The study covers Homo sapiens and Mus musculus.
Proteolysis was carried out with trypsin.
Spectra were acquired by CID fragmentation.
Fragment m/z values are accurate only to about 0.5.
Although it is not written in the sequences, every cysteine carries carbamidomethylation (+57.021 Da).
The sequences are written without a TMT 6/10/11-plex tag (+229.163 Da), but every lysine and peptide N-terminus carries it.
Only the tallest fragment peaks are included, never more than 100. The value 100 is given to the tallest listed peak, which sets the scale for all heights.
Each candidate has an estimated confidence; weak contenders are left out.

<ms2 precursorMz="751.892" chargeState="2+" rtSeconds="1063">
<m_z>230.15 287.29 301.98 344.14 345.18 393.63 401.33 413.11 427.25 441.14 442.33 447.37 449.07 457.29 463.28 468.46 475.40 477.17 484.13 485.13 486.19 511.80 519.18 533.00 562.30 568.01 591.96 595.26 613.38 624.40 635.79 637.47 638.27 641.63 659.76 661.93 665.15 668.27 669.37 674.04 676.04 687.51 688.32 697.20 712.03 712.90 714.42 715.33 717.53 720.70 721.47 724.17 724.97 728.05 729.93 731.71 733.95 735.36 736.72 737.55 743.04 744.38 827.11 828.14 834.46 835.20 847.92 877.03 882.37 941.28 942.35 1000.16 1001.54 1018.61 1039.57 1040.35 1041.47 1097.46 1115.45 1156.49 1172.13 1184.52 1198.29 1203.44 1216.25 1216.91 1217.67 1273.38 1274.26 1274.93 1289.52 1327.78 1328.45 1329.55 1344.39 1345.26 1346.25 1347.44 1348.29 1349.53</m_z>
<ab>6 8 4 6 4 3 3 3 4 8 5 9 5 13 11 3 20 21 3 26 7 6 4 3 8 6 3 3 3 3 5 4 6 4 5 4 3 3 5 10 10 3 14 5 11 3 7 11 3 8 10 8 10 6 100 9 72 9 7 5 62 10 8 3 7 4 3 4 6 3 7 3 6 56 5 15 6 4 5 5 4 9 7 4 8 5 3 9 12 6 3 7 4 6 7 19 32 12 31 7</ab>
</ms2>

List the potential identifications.
1. GPTPSGTNVGSSGR (almost certain, 99%)

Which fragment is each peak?
463.28 = y5 | 562.30 = y6 +V | 676.04 = y7 +N | 1018.61 = y11 | 1216.25 = y13 +PT | 287.29 = b1 +G | 485.13 = b3 +PT | 669.37 = b5 +PS | 941.28 = b8 +GTN | 1040.35 = b9 +V | 1097.46 = b10 +G | 1184.52 = b11 +S | 1328.45 = b13 +SG | 457.29 = a3 | 743.04 = precursor-H2O++ | 486.19 = b3 M+1 | 1041.47 = b9 M+1

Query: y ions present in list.
y5, y6, y7, y11 and y13.

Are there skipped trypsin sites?
Zero missed sites.